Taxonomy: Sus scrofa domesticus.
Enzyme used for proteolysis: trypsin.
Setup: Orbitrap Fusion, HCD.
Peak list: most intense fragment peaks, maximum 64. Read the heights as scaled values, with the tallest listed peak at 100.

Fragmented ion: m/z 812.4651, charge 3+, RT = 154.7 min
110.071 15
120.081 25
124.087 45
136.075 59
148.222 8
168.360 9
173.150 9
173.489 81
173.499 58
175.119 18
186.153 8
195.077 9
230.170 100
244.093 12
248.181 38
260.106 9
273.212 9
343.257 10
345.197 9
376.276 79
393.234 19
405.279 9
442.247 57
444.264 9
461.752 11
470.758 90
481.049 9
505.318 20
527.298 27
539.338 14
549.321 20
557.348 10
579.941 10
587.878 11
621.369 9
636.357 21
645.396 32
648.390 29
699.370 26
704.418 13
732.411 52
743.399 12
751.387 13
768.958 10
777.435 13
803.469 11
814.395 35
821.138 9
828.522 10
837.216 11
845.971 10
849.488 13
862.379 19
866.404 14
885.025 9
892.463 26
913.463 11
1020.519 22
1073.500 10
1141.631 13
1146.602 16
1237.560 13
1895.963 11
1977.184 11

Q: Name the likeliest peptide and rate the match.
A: [TMT6plex]-DVLFLK[TMT6plex]DC[Carbamidomethyl]VGPEVEK[TMT6plex]
Conf.: confident

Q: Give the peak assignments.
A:
- imm. F, 120.081
- whole tag, 230.170
- b1, 345.197
- y1, 376.276
- b2, 444.264
- y2, 505.318
- b3-H2O, 539.338
- b3, 557.348
- b6^2, 587.878
- b7^2, 645.396
- b4, 704.418
- y8, 1146.602